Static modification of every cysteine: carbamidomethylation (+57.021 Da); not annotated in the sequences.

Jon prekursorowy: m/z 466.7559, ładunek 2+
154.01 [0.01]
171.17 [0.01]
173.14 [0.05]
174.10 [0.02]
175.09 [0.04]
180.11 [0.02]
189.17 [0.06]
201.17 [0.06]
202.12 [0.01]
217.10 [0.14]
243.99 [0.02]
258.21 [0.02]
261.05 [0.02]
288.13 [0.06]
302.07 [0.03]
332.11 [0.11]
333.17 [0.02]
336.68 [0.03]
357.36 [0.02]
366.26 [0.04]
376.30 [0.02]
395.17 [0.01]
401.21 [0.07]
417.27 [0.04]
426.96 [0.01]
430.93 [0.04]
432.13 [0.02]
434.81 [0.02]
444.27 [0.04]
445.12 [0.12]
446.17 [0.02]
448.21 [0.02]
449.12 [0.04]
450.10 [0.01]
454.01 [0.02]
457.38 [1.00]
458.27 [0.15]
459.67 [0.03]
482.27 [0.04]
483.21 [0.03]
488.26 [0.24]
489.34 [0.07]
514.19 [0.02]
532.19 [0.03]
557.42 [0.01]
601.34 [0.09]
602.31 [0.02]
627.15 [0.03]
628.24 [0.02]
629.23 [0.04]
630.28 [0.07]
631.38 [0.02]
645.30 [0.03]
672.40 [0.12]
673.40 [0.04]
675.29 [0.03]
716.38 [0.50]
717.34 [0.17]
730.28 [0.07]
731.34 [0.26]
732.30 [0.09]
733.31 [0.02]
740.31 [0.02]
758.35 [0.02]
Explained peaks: precursor-H2O++ 457.38, y6 716.38, y4 488.26, y6 iso1 717.34, b2 217.10, b4 445.12, b3 332.11, y5 601.34, y4 iso1 489.34, y3 401.21, y2 288.13, a2 189.17, y1 175.09, b5 532.19, b6 645.30, b6-H2O 627.15, y5 iso1 602.31, b4 iso1 446.17
First choice: SEDLSLIR
Reliability: near certain, 99%
Modified residues: none | Calculated mass: 931.4975 Da | Intensity explained: 61% | Cleavages seen: 6 of 7 | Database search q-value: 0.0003 | Species: Ceratopteris richardii | Neutral mass: 931.497 Da | Order not fixed by the main ion series: S1-E2

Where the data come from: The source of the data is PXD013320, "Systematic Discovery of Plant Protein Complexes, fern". Material from Ceratopteris richardii was analysed. Experimental condition: run type: fraction series; material: frond extract; extract: native extract, size exclusion chromatography. Peptides were produced with trypsin as the protease. Which instrument? Orbitrap Fusion. Low-resolution MS/MS; allow 0.5 m/z on fragment masses.